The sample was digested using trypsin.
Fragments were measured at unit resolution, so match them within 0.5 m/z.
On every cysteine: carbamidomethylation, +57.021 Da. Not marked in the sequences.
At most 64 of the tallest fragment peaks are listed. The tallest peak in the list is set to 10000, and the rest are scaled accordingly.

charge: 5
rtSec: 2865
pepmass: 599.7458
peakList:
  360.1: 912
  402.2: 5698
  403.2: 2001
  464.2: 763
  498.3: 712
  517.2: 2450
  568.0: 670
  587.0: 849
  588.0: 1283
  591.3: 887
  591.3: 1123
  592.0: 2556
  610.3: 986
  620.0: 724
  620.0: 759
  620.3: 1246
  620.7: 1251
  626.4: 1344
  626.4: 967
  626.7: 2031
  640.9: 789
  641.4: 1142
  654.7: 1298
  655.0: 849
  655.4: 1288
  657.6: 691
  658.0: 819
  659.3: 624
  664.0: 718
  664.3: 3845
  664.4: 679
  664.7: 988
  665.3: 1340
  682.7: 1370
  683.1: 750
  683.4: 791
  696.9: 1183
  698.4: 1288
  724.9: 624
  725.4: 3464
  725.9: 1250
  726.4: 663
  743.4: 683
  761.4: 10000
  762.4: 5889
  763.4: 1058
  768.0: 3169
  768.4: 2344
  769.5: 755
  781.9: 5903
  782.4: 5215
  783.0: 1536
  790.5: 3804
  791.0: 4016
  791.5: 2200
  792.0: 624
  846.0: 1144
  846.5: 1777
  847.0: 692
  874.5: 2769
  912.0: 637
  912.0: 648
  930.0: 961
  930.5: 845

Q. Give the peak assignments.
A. 402.2: y4, 403.2: y4 iso1, 464.2: b4, 498.3: b8^2, 517.2: y5, 664.3: y6, 696.9: b12^2, 698.4: a6, 725.4: b13^2, 726.4: b6, 743.4: y7-H2O, 761.4: y7, 762.4: y7 iso1, 781.9: b14^2, 846.5: b15^2, 874.5: y8, 930.0: b17-H2O^2

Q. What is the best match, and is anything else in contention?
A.
1. AVRHVYLRQGVLGIKVSIMLPFDPTGK (prob. 99%)

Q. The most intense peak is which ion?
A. m/z 761.4 corresponds to y7, i.e. the last 7 residues (PFDPTGK), charge 1+.